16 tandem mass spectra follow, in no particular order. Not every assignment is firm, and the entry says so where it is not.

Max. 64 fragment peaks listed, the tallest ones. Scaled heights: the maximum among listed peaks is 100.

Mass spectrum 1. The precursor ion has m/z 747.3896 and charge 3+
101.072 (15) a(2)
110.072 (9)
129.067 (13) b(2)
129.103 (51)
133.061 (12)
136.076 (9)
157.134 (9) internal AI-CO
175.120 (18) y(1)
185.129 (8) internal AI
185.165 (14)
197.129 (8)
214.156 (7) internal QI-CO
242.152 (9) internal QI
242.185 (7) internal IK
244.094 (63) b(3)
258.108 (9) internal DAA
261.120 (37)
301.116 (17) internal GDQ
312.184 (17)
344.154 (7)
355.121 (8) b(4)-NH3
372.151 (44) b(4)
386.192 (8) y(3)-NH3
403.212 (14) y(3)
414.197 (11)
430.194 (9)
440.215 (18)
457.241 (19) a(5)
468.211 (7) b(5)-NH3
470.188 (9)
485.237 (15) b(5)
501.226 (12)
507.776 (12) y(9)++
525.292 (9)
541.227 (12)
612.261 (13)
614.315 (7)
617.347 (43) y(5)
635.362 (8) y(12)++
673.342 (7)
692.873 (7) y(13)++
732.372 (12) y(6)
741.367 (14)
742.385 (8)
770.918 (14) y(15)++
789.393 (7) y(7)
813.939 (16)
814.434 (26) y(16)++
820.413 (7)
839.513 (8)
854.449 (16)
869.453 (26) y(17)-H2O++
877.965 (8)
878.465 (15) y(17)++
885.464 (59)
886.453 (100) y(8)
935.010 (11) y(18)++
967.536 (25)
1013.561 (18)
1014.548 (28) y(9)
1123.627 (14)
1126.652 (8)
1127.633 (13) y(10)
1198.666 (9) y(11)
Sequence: AGDQIQSGVDAAIKPGN(deam)TLPMR
Confidence: fairly confident
PTMs: deamidation on N17
Elemental formula: C94H158N28O33S
Backbone bonds with an ion: 17 of 21
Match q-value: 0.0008
Measured neutral mass: 2239.147 Da

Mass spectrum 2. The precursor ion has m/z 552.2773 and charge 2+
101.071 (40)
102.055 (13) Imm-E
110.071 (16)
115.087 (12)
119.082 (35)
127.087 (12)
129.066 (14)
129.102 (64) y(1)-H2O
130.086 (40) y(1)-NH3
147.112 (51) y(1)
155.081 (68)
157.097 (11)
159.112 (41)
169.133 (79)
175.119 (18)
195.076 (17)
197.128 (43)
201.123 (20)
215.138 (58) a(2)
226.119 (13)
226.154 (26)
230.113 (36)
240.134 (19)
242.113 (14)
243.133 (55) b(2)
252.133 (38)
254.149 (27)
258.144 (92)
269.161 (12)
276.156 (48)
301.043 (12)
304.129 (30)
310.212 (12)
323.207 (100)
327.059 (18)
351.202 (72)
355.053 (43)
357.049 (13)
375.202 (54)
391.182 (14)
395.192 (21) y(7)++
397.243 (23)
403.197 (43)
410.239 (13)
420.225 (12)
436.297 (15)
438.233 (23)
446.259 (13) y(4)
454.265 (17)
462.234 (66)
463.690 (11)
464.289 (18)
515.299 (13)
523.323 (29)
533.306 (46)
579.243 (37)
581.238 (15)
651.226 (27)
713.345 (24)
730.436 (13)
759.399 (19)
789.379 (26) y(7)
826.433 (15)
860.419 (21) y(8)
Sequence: IEAPMDEGLK with an M+1 precursor
Confidence: leaning
Measured neutral mass: 1102.540 Da (M+1 peak)

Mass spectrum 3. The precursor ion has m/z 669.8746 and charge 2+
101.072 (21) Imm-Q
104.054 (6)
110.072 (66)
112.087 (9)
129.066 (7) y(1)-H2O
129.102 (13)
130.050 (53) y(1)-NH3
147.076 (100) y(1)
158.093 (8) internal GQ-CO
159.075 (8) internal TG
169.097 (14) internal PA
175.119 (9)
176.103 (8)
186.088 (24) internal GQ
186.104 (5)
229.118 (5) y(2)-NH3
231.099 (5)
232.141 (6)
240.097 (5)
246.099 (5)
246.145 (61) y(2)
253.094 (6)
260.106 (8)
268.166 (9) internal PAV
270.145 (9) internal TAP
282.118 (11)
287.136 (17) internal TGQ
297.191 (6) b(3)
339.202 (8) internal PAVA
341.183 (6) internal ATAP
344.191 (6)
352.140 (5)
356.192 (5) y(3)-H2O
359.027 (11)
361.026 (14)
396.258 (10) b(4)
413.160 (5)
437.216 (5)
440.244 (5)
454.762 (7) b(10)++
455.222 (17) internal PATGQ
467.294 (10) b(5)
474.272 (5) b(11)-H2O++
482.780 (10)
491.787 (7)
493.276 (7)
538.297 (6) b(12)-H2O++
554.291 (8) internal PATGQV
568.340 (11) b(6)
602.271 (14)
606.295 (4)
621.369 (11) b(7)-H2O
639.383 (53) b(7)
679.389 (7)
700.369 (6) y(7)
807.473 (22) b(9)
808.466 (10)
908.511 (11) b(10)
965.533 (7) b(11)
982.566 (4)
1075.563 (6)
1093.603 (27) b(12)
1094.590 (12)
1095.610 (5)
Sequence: KPAVATAPATGQVQ
Confidence: confident
PTMs: none
Elemental formula: C58H99N17O19
Backbone bonds with an ion: 10 of 13
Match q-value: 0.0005
Measured neutral mass: 1337.735 Da

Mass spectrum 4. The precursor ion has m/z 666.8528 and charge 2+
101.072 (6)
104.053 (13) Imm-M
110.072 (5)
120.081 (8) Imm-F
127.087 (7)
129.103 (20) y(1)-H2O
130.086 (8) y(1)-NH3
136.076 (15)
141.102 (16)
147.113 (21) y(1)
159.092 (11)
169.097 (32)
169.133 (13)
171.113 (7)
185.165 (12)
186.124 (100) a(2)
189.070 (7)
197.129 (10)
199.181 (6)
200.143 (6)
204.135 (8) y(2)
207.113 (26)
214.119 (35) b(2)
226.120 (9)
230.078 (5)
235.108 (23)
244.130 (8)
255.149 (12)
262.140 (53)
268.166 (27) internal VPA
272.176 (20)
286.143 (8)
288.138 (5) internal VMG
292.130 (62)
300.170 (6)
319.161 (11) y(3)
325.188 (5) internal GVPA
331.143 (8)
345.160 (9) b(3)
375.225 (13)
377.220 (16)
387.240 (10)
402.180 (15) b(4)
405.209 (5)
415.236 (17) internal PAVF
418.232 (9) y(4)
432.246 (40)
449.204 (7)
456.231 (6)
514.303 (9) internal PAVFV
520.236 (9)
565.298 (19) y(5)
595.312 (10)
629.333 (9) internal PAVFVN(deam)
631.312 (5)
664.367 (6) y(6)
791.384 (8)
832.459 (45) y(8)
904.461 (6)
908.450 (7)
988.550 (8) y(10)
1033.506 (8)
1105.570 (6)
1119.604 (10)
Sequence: NVMGVPAVFVN(deam)GK
Confidence: confident
PTMs: deamidation on N11
Elemental formula: C60H97N15O17S
Backbone bonds with an ion: 10 of 12
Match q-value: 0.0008
Measured neutral mass: 1331.691 Da

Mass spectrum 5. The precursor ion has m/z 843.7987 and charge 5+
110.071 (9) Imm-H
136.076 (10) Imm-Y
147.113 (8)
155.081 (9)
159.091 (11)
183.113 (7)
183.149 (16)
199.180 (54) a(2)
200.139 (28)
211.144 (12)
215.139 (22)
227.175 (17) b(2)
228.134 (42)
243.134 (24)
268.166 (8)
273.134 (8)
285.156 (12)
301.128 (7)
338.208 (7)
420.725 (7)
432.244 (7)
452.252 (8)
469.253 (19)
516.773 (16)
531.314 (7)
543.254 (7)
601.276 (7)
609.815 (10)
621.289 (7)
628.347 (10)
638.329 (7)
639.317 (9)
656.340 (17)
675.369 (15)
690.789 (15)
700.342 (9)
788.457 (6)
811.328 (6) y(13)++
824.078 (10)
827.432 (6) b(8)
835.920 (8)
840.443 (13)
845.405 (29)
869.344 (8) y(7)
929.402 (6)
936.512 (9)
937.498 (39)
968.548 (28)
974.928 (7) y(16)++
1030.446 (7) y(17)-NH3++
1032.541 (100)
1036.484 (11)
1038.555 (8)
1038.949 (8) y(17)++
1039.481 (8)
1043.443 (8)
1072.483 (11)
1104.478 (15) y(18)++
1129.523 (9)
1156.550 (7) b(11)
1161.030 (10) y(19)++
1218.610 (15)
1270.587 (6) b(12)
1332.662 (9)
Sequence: IIGATAHYVN(deam)DNLDEGPIIMQDVIHVDHTYTAEDM(ox)MR
Confidence: doubtful
Also possible: IIGATAHYVNDNLDEGPIIMQDVIHVDHTYTAEDM(ox)MR with an M+1 precursor (doubtful); IIGATAHYVNDNLDEGPIIMQDVIHVDHTYTAEDMM(ox)R with an M+1 precursor (doubtful); IIGATAHYVNDN(deam)LDEGPIIMQDVIHVDHTYTAEDM(ox)MR (doubtful)
Measured neutral mass: 4213.957 Da

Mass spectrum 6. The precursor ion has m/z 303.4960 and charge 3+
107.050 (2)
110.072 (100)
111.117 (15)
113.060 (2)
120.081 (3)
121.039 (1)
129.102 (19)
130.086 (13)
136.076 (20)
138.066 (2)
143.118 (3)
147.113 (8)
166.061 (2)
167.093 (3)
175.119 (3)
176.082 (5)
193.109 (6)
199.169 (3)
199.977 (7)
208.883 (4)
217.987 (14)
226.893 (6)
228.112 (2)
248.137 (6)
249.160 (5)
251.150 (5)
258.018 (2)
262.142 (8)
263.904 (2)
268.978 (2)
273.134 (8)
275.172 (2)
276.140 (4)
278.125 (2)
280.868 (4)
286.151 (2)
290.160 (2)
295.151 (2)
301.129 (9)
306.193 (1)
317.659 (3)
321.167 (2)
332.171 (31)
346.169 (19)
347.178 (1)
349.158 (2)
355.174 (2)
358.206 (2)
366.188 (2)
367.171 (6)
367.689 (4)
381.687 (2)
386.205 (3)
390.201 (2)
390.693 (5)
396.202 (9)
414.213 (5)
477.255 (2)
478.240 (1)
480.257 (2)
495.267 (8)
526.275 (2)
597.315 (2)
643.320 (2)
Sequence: no peptide assigned
Measured neutral mass: 907.466 Da

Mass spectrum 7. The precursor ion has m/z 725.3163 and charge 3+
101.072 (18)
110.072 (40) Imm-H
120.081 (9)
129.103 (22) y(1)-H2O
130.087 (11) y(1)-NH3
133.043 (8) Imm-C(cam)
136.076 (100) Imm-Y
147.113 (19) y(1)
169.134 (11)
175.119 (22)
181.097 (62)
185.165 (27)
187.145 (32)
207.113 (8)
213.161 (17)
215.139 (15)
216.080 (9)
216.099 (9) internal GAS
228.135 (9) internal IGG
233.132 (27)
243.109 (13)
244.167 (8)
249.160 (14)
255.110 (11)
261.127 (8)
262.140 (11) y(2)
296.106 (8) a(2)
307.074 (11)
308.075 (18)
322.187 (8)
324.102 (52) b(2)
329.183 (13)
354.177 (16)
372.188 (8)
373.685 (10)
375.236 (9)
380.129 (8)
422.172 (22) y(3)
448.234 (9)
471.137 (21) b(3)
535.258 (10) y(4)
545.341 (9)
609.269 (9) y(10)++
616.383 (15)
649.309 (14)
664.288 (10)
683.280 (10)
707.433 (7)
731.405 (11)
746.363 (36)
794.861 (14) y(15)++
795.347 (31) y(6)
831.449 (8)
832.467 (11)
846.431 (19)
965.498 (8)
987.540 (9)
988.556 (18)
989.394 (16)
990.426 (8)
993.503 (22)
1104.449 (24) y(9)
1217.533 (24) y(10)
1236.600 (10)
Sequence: YC(cam)M(ox)IGGASVIN(deam)GHMEIC(cam)DK with an M+2 precursor
Confidence: fairly confident
PTMs: carbamidomethylation on C2, oxidation on M3, deamidation on N11 and carbamidomethylation on C17
Elemental formula: C89H142N24O31S4
Backbone bonds with an ion: 10 of 18
Measured neutral mass: 2172.927 Da (M+2 peak)

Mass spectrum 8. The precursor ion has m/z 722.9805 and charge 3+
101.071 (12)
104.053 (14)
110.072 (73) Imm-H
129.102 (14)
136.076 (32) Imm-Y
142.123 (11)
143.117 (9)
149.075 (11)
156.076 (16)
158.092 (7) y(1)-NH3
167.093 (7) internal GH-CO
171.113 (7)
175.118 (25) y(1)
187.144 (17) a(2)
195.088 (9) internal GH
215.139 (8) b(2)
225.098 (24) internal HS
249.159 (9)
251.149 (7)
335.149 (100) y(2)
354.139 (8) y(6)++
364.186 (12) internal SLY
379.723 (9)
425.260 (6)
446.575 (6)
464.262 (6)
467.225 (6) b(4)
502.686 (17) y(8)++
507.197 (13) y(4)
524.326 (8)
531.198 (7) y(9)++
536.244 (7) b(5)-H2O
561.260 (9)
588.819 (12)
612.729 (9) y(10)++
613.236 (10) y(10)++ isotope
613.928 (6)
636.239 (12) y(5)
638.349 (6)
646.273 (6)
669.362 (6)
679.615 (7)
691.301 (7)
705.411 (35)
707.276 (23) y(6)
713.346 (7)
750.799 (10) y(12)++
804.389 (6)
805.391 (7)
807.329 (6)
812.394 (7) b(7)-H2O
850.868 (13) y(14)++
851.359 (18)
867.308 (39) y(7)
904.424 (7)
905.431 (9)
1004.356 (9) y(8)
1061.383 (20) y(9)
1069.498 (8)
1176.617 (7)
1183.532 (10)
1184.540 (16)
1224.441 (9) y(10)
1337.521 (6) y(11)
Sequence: LTN(deam)HSLYLYGHC(cam)AEGDC(cam)R
Confidence: fairly confident
PTMs: deamidation on N3, carbamidomethylation on C12 and carbamidomethylation on C17
Elemental formula: C91H135N27O31S2
Backbone bonds with an ion: 13 of 17
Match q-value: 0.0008
Measured neutral mass: 2165.920 Da

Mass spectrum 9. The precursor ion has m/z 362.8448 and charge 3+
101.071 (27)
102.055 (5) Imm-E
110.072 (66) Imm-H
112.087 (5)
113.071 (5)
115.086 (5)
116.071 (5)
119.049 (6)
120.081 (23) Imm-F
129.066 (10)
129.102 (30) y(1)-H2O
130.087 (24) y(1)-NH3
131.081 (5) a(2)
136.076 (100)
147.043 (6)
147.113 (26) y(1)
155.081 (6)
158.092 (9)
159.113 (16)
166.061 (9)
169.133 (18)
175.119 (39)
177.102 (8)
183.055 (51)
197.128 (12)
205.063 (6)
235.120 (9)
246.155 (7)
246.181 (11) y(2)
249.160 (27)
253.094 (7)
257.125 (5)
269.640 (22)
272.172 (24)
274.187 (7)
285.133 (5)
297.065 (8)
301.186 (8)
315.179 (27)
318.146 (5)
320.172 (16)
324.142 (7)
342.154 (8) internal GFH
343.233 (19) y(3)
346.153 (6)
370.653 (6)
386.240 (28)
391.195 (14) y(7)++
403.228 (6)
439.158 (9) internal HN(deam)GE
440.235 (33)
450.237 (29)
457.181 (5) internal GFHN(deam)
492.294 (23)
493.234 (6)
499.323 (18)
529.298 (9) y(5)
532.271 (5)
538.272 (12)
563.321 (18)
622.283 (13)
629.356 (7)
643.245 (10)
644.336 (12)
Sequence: TGFHN(deam)GEPVK
Confidence: fairly confident
PTMs: deamidation on N5
Elemental formula: C48H71N13O16
Backbone bonds with an ion: 5 of 9
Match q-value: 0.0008
Measured neutral mass: 1085.513 Da

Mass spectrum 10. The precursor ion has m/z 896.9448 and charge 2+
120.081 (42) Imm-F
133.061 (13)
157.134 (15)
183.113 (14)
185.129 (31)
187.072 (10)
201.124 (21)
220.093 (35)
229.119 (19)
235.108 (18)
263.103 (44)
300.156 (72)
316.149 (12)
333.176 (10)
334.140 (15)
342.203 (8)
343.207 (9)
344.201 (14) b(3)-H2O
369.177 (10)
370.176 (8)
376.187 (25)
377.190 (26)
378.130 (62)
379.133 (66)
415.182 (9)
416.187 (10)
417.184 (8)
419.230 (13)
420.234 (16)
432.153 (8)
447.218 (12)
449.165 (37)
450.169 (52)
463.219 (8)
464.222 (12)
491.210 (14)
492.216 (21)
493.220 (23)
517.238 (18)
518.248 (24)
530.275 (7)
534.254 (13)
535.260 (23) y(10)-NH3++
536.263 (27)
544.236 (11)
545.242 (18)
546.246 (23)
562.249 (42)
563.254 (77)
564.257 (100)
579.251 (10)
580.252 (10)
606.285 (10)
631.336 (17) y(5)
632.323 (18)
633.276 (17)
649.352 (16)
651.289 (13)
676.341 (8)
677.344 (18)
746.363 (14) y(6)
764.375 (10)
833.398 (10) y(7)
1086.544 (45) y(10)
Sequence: LTFADSAPGVSDDQLQK with an M+1 precursor
Confidence: leaning
Measured neutral mass: 1791.875 Da (M+1 peak)

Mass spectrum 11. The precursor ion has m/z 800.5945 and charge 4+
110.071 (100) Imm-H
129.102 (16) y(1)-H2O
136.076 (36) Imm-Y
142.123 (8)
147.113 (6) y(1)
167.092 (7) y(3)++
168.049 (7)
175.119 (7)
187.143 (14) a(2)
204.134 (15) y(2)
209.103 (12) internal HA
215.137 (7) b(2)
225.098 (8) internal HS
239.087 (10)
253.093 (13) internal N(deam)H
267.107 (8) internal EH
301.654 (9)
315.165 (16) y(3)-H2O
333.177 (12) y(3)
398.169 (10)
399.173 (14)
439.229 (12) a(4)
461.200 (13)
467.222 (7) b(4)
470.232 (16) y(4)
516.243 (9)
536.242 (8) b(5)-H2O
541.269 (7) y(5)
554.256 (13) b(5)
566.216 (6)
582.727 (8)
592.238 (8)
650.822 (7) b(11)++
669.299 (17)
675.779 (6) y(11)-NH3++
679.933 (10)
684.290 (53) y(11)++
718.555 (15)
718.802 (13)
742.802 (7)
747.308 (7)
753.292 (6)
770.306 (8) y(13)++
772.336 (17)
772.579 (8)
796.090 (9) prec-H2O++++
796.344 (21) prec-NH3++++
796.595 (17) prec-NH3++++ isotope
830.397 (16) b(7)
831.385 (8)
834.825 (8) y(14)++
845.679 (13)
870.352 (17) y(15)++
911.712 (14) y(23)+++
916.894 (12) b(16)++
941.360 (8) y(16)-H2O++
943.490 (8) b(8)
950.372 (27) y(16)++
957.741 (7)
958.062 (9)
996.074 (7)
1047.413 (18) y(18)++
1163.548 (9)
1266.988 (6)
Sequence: LTN(deam)HSLYLYGHC(cam)AEGDC(cam)REDEHAHEGK
Confidence: fairly confident
PTMs: deamidation on N3, carbamidomethylation on C12 and carbamidomethylation on C17
Elemental formula: C133H195N41O48S2
Backbone bonds with an ion: 16 of 26
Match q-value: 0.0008
Measured neutral mass: 3198.349 Da

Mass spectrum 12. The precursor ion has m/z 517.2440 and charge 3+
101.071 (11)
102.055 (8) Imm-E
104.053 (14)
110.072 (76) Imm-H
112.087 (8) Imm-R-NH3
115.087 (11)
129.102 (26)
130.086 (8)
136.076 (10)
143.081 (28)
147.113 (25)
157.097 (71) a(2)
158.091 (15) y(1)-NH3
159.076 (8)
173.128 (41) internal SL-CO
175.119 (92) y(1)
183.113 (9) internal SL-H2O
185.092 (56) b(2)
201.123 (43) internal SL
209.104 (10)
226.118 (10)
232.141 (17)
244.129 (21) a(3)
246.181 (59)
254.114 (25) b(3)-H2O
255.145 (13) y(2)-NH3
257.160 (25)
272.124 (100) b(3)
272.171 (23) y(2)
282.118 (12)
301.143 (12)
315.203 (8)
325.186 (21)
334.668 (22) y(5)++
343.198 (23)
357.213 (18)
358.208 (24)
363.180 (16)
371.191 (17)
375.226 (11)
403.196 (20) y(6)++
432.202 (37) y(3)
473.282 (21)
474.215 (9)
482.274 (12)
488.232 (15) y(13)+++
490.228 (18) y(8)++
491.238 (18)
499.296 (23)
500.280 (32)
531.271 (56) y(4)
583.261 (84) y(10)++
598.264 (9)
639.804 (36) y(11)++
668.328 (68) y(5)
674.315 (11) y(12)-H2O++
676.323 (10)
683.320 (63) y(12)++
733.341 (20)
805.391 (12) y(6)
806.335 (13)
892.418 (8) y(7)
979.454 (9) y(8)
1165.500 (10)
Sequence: SPSLGESSHHVC(cam)PR
Confidence: confident
PTMs: carbamidomethylation on C12
Elemental formula: C63H100N22O22S
Backbone bonds with an ion: 12 of 13
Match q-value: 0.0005
Measured neutral mass: 1548.710 Da

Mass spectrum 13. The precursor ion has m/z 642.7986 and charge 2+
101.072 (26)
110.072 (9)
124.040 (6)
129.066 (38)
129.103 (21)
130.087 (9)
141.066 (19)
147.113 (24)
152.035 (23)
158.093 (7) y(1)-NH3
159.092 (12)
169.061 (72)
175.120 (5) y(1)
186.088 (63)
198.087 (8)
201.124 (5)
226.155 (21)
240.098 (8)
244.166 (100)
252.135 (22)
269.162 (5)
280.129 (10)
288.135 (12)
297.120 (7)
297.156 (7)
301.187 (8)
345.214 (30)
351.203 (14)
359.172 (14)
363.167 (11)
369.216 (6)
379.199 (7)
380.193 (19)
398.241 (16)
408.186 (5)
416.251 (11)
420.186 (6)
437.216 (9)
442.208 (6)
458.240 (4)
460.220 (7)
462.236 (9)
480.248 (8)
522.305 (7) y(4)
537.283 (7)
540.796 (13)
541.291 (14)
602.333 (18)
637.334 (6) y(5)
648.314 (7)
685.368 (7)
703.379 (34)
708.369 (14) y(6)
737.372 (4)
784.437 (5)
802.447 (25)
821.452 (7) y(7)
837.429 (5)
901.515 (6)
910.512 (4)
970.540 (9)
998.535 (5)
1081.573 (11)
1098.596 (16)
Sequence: SDNM(ox)IADTVFR
Confidence: fairly confident
PTMs: oxidation on M4
Elemental formula: C53H85N15O20S
Backbone bonds with an ion: 5 of 10
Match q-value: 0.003
Measured neutral mass: 1283.583 Da

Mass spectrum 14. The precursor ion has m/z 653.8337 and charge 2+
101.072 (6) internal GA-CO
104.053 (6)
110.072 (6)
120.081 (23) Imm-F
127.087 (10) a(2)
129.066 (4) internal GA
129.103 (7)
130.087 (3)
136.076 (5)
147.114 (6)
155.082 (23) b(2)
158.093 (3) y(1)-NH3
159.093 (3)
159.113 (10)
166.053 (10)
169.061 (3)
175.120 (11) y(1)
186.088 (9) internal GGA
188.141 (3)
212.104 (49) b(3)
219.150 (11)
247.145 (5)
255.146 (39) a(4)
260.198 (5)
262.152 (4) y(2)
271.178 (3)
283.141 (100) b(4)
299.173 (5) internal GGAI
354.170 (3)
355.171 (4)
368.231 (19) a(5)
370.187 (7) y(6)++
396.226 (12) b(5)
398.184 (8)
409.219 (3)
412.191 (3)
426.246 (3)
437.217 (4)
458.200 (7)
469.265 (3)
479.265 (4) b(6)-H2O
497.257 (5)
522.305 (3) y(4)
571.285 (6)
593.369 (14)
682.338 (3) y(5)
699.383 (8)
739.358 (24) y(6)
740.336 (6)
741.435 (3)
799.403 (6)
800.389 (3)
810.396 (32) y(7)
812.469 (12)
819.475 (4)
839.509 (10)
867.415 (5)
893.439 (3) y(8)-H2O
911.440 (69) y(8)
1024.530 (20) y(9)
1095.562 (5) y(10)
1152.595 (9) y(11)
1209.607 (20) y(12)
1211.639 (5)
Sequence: PGGAITAGC(cam)FLSR
Confidence: confident
PTMs: carbamidomethylation on C9
Elemental formula: C56H91N17O17S
Backbone bonds with an ion: 11 of 12
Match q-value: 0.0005
Measured neutral mass: 1305.653 Da

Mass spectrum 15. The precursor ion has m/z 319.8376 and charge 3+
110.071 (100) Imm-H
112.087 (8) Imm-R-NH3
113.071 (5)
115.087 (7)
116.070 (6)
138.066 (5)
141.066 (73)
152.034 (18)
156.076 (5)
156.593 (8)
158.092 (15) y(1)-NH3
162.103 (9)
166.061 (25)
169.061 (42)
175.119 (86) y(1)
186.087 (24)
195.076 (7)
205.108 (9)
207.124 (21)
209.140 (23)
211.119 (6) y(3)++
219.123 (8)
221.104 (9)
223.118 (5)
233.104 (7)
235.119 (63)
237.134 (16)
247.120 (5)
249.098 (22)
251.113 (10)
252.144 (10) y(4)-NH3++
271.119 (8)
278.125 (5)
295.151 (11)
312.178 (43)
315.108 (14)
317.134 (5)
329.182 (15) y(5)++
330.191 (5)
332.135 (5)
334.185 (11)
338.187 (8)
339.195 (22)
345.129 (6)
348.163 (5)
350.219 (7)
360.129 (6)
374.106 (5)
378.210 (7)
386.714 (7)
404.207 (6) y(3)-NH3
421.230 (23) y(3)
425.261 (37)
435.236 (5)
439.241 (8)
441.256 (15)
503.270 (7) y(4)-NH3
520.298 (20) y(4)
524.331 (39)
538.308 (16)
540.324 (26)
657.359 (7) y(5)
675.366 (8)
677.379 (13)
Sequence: DIAHVVM(ox)R with an M+1 precursor
Confidence: fairly confident
PTMs: oxidation on M7
Elemental formula: C40H69N13O12S
Backbone bonds with an ion: 4 of 7
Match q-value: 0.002
Measured neutral mass: 956.491 Da (M+1 peak)

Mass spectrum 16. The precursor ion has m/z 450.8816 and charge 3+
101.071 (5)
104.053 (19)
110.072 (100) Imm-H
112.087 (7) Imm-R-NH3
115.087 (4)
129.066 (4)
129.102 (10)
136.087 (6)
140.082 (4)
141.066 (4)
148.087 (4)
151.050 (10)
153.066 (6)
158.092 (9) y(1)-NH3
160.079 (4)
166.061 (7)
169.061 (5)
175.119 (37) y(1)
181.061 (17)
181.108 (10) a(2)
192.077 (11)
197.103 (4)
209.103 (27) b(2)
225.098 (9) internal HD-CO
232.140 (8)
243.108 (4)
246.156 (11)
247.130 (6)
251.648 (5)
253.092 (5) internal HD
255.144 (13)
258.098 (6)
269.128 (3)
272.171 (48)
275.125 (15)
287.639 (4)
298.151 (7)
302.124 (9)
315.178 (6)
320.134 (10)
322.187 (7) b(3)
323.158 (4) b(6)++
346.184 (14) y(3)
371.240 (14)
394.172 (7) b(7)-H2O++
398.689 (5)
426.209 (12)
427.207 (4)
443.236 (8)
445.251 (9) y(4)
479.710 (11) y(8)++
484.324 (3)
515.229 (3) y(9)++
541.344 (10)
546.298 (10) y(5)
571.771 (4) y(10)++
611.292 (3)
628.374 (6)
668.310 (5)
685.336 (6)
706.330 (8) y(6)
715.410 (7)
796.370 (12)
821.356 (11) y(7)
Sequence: AHIAHDC(cam)TVGNR
Confidence: confident
PTMs: carbamidomethylation on C7
Elemental formula: C54H87N21O18S
Backbone bonds with an ion: 9 of 11
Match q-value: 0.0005
Measured neutral mass: 1349.623 Da

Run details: Proteolytic enzyme: trypsin. The instrument was Q Exactive HF, and the fragmentation method was HCD.